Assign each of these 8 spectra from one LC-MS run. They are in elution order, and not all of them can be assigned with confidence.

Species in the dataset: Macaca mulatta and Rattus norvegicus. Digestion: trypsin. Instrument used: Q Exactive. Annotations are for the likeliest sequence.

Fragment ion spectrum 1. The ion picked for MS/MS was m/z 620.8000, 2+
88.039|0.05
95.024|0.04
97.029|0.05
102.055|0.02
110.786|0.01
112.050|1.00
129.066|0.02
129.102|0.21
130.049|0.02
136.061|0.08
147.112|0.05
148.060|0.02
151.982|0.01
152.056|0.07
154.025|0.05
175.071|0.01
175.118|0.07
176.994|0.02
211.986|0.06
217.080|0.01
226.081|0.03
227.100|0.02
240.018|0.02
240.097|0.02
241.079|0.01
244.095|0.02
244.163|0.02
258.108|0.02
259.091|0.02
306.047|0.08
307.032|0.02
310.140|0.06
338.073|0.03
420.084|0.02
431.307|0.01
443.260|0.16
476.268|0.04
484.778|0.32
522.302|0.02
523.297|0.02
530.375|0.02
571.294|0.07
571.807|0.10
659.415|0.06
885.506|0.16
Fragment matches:
| m/z | ion |
|---|---|
| 175.12 | y1 +R |
| 431.31 | y3 +KK |
| 530.38 | y4 +V |
| 659.42 | y5 +E |
| 885.51 | y7 +PE |
| 443.26 | y7²⁺ |
| 175.07 | b2 +SS |
| 484.78 | y8-H3PO4²⁺ |
| 258.11 | b3-H3PO4 |
| 338.07 | b3-H2O |
| 571.81 | prec-H3PO4²⁺ |
| 102.06 | imm E |
Top hit: SST(ph)PEEVKKR (99%)
Formula: C48H86N15O21P
Precursor mass error: -0.5 ppm
Intensity explained: 30%
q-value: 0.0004
Order taken from the database: P4-E5

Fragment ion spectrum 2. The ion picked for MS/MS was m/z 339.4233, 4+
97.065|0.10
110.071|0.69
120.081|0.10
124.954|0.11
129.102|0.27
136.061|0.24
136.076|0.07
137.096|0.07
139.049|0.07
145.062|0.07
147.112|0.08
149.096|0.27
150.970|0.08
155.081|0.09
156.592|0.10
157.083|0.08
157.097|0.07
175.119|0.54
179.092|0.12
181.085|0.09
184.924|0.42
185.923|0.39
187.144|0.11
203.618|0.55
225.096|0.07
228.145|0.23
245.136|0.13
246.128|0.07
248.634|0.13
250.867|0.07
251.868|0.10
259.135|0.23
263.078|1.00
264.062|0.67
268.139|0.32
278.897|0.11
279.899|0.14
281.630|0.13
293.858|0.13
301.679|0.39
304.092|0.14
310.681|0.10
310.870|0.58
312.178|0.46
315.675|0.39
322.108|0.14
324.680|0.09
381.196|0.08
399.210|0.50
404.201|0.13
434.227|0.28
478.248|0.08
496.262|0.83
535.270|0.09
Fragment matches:
| m/z | ion |
|---|---|
| 175.12 | y1 +R |
| 312.18 | y2 +H |
| 156.59 | y2²⁺ |
| 399.21 | y3 +S |
| 496.26 | y4 +P |
| 248.63 | y4²⁺ |
| 228.15 | b2 +RA |
| 381.20 | y3-H2O |
| 478.25 | y4-H2O |
| 434.23 | b4-H2O |
| 535.27 | b5-H3PO4 |
| 268.14 | b5-H3PO4²⁺ |
| 324.68 | b6-H3PO4²⁺ |
| 110.07 | imm H |
Top hit: RASHT(ph)LLPSHR (50%) / RAS(ph)HTLLPSHR (50%)
Organism: Macaca mulatta

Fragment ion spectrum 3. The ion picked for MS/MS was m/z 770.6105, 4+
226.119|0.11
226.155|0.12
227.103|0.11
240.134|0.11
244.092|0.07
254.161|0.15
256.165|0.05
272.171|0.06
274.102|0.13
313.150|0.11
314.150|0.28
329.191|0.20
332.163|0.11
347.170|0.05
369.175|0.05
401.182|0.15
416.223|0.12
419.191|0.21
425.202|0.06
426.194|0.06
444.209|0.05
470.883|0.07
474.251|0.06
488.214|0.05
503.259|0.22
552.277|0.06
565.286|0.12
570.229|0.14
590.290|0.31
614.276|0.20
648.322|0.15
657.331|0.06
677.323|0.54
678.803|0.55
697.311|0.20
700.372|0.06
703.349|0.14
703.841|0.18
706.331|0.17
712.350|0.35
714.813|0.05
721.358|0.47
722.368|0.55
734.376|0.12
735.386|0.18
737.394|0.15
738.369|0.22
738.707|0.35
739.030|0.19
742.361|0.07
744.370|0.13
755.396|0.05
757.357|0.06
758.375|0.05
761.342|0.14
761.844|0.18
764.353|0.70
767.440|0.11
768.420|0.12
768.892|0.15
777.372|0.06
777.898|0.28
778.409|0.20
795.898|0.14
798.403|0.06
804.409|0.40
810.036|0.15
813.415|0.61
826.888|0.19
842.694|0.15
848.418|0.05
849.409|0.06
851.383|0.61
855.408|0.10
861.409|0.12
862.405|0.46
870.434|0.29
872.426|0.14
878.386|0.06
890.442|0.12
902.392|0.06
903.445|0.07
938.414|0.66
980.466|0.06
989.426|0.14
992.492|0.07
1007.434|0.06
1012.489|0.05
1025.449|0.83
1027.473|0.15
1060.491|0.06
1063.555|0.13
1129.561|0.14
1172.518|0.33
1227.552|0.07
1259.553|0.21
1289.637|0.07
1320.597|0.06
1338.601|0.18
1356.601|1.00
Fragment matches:
| m/z | ion |
|---|---|
| 272.17 | y2 +PR |
| 329.19 | y3 +G |
| 416.22 | y4 +S |
| 503.26 | y5 +S |
| 590.29 | y6 +S |
| 677.32 | y7 +S |
| 764.35 | y8 +S |
| 851.38 | y9 +S |
| 426.19 | y9²⁺ |
| 938.41 | y10 +S |
| 1025.45 | y11 +S |
| 1172.52 | y12 +F |
| 1259.55 | y13 +S |
| 1356.60 | y14 +P |
| 678.80 | y14²⁺ |
| 1227.55 | b11 |
| 614.28 | b11²⁺ |
| 826.89 | b15²⁺ |
| 862.41 | b16²⁺ +A |
| 254.16 | y2-H2O |
| 1007.43 | y11-H2O |
| 1338.60 | y14-H2O |
| 890.44 | b8-H3PO4 |
| 1129.56 | b11-H3PO4 |
| 565.29 | b11-H3PO4²⁺ |
| 657.33 | b13-H3PO4²⁺ |
| 697.31 | b13-H2O²⁺ |
| 721.36 | b14-H3PO4²⁺ |
| 761.34 | b14-H2O²⁺ |
| 761.84 | b14-NH3²⁺ |
| 777.90 | b15-H3PO4²⁺ |
| 813.42 | b16-H3PO4²⁺ |
| 226.16 | int(PK) |
| 240.13 | int(PAA) |
| 313.15 | int(PSQ) |
| 314.15 | int(PSF-H2O) |
| 332.16 | int(PSF) |
| 419.19 | int(PSFS) |
| 552.28 | int(PAAPSQ) |
Top hit: SS(ph)PKEELHPAAPSQLAPSFSSSSSSSSGPR (75%) / S(ph)SPKEELHPAAPSQLAPSFSSSSSSSSGPR (15%)
Organism: Macaca mulatta

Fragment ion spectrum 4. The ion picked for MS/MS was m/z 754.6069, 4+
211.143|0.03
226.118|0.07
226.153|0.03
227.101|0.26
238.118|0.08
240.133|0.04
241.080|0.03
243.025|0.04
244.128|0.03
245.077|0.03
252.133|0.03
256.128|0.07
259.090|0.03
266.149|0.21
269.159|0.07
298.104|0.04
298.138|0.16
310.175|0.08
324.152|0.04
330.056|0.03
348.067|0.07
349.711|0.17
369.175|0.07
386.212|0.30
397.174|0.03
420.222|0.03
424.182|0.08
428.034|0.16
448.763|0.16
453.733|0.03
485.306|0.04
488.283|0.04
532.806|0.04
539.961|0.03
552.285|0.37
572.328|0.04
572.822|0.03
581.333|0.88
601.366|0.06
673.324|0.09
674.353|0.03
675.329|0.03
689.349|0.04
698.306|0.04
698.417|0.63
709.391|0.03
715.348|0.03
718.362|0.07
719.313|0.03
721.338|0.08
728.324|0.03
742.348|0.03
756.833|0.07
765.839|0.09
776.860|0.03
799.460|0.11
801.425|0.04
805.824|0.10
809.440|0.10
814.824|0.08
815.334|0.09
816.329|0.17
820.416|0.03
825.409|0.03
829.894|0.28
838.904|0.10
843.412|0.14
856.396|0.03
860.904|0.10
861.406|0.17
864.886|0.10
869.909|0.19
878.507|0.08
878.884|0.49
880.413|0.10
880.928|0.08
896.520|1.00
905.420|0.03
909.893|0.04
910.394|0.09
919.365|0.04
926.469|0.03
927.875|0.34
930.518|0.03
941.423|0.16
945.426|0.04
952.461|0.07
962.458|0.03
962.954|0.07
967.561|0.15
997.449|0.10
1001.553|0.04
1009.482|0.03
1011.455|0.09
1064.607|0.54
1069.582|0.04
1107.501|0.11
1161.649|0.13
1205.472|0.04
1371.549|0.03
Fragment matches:
| m/z | ion |
|---|---|
| 488.28 | y4 |
| 601.37 | y5 +L |
| 698.42 | y6 +P |
| 349.71 | y6²⁺ |
| 799.46 | y7 +T |
| 896.52 | y8 +P |
| 448.76 | y8²⁺ |
| 967.56 | y9 +A |
| 1064.61 | y10 +P |
| 532.81 | y10²⁺ |
| 1161.65 | y11 +P |
| 581.33 | y11²⁺ |
| 386.21 | b4 |
| 814.82 | b15²⁺ |
| 927.88 | b17²⁺ +PE |
| 878.51 | y8-H2O |
| 572.33 | y11-H2O²⁺ |
| 572.82 | y11-NH3²⁺ |
| 552.29 | b6-H3PO4 |
| 816.33 | b8-H3PO4 |
| 765.84 | b15-H3PO4²⁺ |
| 805.82 | b15-H2O²⁺ |
| 878.88 | b17-H3PO4²⁺ |
| 919.37 | b17-NH3²⁺ |
| 1011.46 | b20-H3PO4²⁺ |
| 211.14 | int(PL) |
| 227.10 | int(PE) |
| 238.12 | int(TGP-H2O) |
| 256.13 | int(TGP) |
| 266.15 | int(PPA) |
| 324.15 | int(PEP) |
Top hit: SAARPS(ph)PS(ph)PERSSTGPEPPAPTPLLAER (55%) / SAARPS(ph)PSPERSS(ph)TGPEPPAPTPLLAER (15%) / SAARPS(ph)PSPERS(ph)STGPEPPAPTPLLAER (10%) / SAARPS(ph)PSPERSST(ph)GPEPPAPTPLLAER (5%)

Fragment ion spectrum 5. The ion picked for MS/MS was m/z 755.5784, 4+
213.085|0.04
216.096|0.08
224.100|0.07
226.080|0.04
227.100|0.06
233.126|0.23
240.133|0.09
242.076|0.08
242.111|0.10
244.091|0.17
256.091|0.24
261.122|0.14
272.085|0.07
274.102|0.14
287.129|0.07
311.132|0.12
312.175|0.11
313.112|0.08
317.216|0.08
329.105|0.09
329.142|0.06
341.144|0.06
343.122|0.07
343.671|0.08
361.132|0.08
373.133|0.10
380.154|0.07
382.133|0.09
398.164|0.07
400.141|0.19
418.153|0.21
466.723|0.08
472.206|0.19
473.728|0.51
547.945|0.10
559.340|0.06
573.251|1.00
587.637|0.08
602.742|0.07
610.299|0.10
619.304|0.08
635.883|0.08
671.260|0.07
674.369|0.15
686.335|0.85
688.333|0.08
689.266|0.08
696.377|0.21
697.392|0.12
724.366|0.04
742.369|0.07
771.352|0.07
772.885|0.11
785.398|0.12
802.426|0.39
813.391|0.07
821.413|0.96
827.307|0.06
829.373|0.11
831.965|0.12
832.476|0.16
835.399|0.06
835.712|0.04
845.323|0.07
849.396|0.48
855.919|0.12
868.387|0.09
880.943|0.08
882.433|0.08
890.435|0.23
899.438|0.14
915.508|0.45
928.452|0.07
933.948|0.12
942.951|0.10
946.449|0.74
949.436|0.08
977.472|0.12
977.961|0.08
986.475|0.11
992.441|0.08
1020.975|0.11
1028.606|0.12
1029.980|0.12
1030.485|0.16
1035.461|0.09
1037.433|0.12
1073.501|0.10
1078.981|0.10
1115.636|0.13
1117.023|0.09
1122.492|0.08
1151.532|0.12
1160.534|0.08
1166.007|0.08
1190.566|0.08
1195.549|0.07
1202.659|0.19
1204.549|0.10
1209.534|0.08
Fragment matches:
| m/z | ion |
|---|---|
| 312.18 | y2 +HR |
| 472.21 | y3 +C(cam) |
| 573.25 | y4 +T |
| 287.13 | y4²⁺ |
| 686.34 | y5 +I |
| 343.67 | y5²⁺ |
| 849.40 | y6 +Y |
| 946.45 | y7 +P |
| 473.73 | y7²⁺ |
| 1190.57 | y9 +PF |
| 724.37 | y11²⁺ +RT |
| 772.89 | y12²⁺ +P |
| 821.41 | y13²⁺ +P |
| 547.95 | y13³⁺ |
| 1035.46 | y17²⁺ |
| 1078.98 | y18²⁺ +S |
| 1122.49 | y19²⁺ +S |
| 1166.01 | y20²⁺ +S |
| 1209.53 | y21²⁺ +S |
| 274.10 | b3 +ASD |
| 361.13 | b4 +S |
| 418.15 | b5 +G |
| 689.27 | b8 +PSS |
| 855.92 | y14-H3PO4²⁺ |
| 899.44 | y15-H3PO4²⁺ |
| 942.95 | y16-H3PO4²⁺ |
| 986.48 | y17-H3PO4²⁺ |
| 1029.98 | y18-H3PO4²⁺ |
| 1073.50 | y19-H3PO4²⁺ |
| 1117.02 | y20-H3PO4²⁺ |
| 1160.53 | y21-H3PO4²⁺ |
| 256.09 | b3-H2O |
| 343.12 | b4-H2O |
| 400.14 | b5-H2O |
| 671.26 | b8-H2O |
| 845.32 | b10-H2O |
| 224.10 | int(SGP-H2O) |
| 233.13 | int(PY-CO) |
| 242.11 | int(SGP) |
| 261.12 | int(PY) |
| 329.14 | int(SGPS) |
| 696.38 | int(PPRTPF) |
| 1030.49 | y18-H3PO4²⁺+i |
Top hit: ASDSGPSSSSSSSSS(ph)PPRTPFPYITC(cam)HR (90%) / ASDSGPSSSSSSSS(ph)SPPRTPFPYITC(cam)HR (5%)
Formula: C122H188N37O49PS
Precursor mass error: +1.0 ppm
Intensity explained: 59%
Order taken from the database: A1-D3, P6-S7, S12-S15, R18-T19, P20-F21, H27-R28

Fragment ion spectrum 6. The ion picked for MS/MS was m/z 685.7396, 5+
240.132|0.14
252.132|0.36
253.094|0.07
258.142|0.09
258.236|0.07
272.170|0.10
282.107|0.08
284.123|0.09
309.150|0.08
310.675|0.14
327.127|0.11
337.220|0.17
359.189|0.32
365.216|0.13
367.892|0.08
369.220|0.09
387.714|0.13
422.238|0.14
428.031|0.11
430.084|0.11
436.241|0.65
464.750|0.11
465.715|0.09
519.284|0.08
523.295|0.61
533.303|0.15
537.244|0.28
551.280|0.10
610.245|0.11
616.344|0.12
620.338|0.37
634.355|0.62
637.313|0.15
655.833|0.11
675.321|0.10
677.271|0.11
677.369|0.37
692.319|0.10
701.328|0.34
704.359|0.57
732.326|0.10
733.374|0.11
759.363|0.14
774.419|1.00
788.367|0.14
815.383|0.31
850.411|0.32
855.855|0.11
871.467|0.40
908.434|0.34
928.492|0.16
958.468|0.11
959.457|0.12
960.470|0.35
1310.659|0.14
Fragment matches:
| m/z | ion |
|---|---|
| 272.17 | y2 +PR |
| 369.22 | y3 +P |
| 523.30 | y5 +PG |
| 310.68 | y6²⁺ +P |
| 677.37 | y7 +G |
| 774.42 | y8 +P |
| 387.71 | y8²⁺ |
| 871.47 | y9 +P |
| 436.24 | y9²⁺ |
| 928.49 | y10 +G |
| 464.75 | y10²⁺ |
| 1310.66 | y14 |
| 655.83 | y14²⁺ |
| 704.36 | y15²⁺ +P |
| 732.33 | b7 |
| 365.22 | b4-H3PO4 |
| 533.30 | b6-H3PO4 |
| 634.36 | b7-H3PO4 |
| 960.47 | b10-H3PO4 |
| 252.13 | int(PGP) |
| 284.12 | int(PAD) |
| 327.13 | int(PDN) |
| 422.24 | int(PGPLG) |
| 537.24 | int(PPGPMG) |
| 610.25 | int(PDNPAD) |
Top hit: VVS(ph)PPATPDNPADSPAPGPLGPPGPMGPPGPPGPPR (85%)
Formula: C150H231N40O48PS
Precursor mass error: +8.6 ppm
Intensity explained: 60%
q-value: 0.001
Order taken from the database: V1-T7, P8-G21, P23-M26, P32-G33, P35-R36

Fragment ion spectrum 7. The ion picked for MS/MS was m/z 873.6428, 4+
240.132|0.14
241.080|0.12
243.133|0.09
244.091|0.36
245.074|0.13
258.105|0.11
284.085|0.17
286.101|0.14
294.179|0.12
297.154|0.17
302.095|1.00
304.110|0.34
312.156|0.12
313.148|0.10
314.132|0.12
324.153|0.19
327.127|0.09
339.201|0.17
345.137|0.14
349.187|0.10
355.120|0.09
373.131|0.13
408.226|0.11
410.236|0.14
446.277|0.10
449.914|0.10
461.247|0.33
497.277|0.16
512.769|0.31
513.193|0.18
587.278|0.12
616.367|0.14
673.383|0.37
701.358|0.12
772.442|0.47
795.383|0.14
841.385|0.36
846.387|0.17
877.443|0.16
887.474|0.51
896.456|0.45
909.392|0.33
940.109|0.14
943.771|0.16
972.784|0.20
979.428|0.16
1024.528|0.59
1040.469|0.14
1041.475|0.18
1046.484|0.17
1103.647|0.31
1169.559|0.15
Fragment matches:
| m/z | ion |
|---|---|
| 616.37 | y6 |
| 673.38 | y7 +G |
| 772.44 | y8 +V |
| 887.47 | y9 +D |
| 1024.53 | y10 +H |
| 512.77 | y10²⁺ |
| 896.46 | y17²⁺ |
| 1040.47 | y29³⁺ |
| 302.10 | b3 +GED |
| 373.13 | b4 +A |
| 284.09 | b3-H2O |
| 355.12 | b4-H2O |
| 513.19 | b6-CH4SO |
| 345.14 | a4 |
| 244.09 | int(DAG) |
| 286.10 | int(SSE-H2O) |
| 304.11 | int(SSE) |
| 313.15 | int(GPGT) |
| 324.15 | int(PPE) |
Top hit: GEDAGM(ox)SSEDDGLPRS(ph)PPEMSLLHDVGPGTTIK (50%) / GEDAGM(ox)S(ph)SEDDGLPRSPPEMSLLHDVGPGTTIK (15%) / GEDAGM(ox)SS(ph)EDDGLPRSPPEMSLLHDVGPGTTIK (15%) / GEDAGMS(ph)SEDDGLPRSPPEM(ox)SLLHDVGPGTTIK (5%)

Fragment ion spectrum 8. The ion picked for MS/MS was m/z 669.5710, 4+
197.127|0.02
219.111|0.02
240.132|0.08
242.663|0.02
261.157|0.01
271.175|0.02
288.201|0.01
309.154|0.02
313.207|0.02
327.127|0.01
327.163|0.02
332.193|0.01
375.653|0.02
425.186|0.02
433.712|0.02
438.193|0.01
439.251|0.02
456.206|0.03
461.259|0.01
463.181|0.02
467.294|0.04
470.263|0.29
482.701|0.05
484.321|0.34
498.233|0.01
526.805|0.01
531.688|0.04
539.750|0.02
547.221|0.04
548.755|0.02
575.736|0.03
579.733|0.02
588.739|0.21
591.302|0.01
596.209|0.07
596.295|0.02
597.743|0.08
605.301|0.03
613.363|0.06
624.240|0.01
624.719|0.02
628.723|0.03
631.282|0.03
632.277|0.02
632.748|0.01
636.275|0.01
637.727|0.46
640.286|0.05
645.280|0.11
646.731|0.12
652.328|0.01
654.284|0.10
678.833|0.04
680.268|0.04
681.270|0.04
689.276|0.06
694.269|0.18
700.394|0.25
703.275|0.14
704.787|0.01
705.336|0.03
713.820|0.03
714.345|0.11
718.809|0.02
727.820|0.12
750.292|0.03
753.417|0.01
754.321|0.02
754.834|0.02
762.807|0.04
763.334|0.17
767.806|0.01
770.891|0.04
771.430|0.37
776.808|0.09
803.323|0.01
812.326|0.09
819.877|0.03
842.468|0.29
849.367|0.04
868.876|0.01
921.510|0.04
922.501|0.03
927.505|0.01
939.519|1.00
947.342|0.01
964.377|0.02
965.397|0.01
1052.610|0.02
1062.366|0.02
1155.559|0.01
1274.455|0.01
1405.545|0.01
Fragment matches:
| m/z | ion |
|---|---|
| 288.20 | y2 +IR |
| 484.32 | y4 +PV |
| 242.66 | y4²⁺ |
| 613.36 | y5 +E |
| 700.39 | y6 +S |
| 771.43 | y7 +A |
| 842.47 | y8 +A |
| 939.52 | y9 +P |
| 470.26 | y9²⁺ |
| 1052.61 | y10 +L |
| 526.81 | y10²⁺ |
| 313.21 | b2 +RR |
| 947.34 | b8 |
| 1062.37 | b9 +D |
| 531.69 | b9²⁺ |
| 596.21 | b10²⁺ +E |
| 646.73 | b11²⁺ +T |
| 1405.55 | b12 +L |
| 703.28 | b12²⁺ |
| 776.81 | b13²⁺ +F |
| 812.33 | b14²⁺ +A |
| 271.18 | y2-NH3 |
| 467.29 | y4-NH3 |
| 753.42 | y7-H2O |
| 921.51 | y9-H2O |
| 922.50 | y9-NH3 |
| 461.26 | y9-H2O²⁺ |
| 439.25 | b4-H3PO4 |
| 750.29 | b7-H3PO4 |
| 375.65 | b7-H3PO4²⁺ |
| 849.37 | b8-H3PO4 |
| 425.19 | b8-H3PO4²⁺ |
| 482.70 | b9-H3PO4²⁺ |
| 547.22 | b10-H3PO4²⁺ |
| 1274.46 | b11-H2O |
| 597.74 | b11-H3PO4²⁺ |
| 637.73 | b11-H2O²⁺ |
| 654.28 | b12-H3PO4²⁺ |
| 694.27 | b12-H2O²⁺ |
| 727.82 | b13-H3PO4²⁺ |
| 767.81 | b13-H2O²⁺ |
| 763.33 | b14-H3PO4²⁺ |
| 803.32 | b14-H2O²⁺ |
| 819.88 | b15-H3PO4²⁺ |
| 197.13 | int(PV) |
| 219.11 | int(FA) |
| 240.13 | int(PAA) |
| 261.16 | int(LF) |
| 327.16 | int(PAAS) |
| 332.19 | int(LFA) |
| 456.21 | int(PAASE) |
Top hit: RRGS(ph)SGS(ph)VDETLFALPAASEPVIR (40%) / RRGS(ph)S(ph)GSVDETLFALPAASEPVIR (35%) / RRGSS(ph)GS(ph)VDETLFALPAASEPVIR (25%)
Organism: Macaca mulatta